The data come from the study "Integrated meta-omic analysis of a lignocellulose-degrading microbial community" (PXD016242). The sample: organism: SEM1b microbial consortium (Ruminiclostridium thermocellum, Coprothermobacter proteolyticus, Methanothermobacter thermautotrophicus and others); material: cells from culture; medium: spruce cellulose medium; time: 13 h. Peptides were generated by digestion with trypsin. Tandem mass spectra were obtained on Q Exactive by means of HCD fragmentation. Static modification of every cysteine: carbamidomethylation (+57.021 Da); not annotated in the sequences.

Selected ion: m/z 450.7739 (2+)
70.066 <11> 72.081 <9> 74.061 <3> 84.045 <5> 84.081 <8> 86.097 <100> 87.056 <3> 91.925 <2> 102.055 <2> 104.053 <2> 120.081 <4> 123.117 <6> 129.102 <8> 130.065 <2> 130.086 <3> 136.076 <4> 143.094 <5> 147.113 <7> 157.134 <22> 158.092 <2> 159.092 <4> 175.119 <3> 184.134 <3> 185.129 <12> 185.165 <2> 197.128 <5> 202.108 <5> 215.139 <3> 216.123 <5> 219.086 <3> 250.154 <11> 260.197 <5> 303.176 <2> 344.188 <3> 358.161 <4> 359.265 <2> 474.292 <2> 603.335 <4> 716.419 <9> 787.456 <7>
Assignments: y1+ (147.113), y2+ (260.197), y3+ (359.265), y4+ (474.292), y5+ (603.335), y6+ (716.419), y7+ (787.456), b2+ (185.129), y1-H2O+ (129.102), y1-NH3+ (130.086), a2+ (157.134), internal LED (358.161), imm V (72.081), imm E-H2O (84.045), imm K-NH3 (84.081), imm L/I (86.097), imm E (102.055)
Best match: LALEDVLK (0.99)
PTMs: none
Molecular formula: C41H73N9O13
Calculated mass: 899.5328 Da
Explained intensity: 69%
Cleavages seen: 7 of 7
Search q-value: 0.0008
Protein match: Extracellular solute-binding protein family 3 (Cthe_2789, A3DJ59)
Position in protein: 336-343
Organism: Acetivibrio thermocellus
Precursor neutral mass: 899.533 Da
Order not shown by the fragments: none